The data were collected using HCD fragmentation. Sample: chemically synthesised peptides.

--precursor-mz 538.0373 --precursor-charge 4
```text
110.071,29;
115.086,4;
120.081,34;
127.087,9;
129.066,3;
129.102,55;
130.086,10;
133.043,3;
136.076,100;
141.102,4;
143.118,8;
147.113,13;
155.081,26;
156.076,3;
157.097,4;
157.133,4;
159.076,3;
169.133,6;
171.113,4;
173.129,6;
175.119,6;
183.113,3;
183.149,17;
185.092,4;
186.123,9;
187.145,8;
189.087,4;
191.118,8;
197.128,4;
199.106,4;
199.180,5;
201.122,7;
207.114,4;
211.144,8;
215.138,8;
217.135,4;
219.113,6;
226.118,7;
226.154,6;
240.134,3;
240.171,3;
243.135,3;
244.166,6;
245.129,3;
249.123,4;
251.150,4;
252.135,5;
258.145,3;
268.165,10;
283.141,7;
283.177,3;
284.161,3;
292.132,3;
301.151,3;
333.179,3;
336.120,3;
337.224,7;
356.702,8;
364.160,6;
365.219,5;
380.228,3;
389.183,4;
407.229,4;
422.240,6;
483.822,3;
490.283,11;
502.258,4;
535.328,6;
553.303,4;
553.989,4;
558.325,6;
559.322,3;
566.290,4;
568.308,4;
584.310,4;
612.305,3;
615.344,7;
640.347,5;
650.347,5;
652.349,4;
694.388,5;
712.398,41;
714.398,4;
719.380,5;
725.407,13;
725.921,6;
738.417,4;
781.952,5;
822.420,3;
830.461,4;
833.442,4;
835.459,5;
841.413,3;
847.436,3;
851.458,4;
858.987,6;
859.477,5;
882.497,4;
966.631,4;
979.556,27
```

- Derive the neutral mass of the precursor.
  With 1.00728 as the proton mass, (m/z − 1.00728) × 4 = 2148.120 Da.

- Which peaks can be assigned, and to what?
  129.102 y1-H2O, 130.086 y1-NH3, 136.076 imm Y, 147.113 y1, 252.135 internal PGP, 258.145 y2-H2O, 268.165 internal GPL, 283.177 internal GKP, 301.151 internal DGK, 333.179 y3, 336.120 b3, 356.702 y7^2, 365.219 internal PGPL, 380.228 internal PGPK, 422.240 internal PGPLG, 490.283 y10^2, 535.328 internal PGPLGL, 553.989 y17^3, 558.325 y5, 566.290 internal PGPKGE, 615.344 y6, 640.347 y13^2, 694.388 y7-H2O, 712.398 y7, 719.380 b15^2, 725.407 y15^2, 781.952 y16^2, 830.461 y17^2, 858.987 y18^2, 882.497 y9, 979.556 y10

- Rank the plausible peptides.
  DGYPGPLGLDGKPGLPGPKGEK
Probability: 0.99
Also possible: none found

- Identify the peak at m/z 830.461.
  Peak m/z 830.461 -> y17^2: the last 17 residues (PLGLDGKPGLPGPKGEK), charge 2+.

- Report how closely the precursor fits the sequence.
  A theoretical m/z of 538.0377 puts the error at -0.7 ppm.

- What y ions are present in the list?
  y1, y3, y5, y6, y7, y9, y10, y13, y15, y16, y17 and y18.

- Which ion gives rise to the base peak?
  m/z 136.076 is labelled imm Y, which refers to the immonium ion of tyrosine.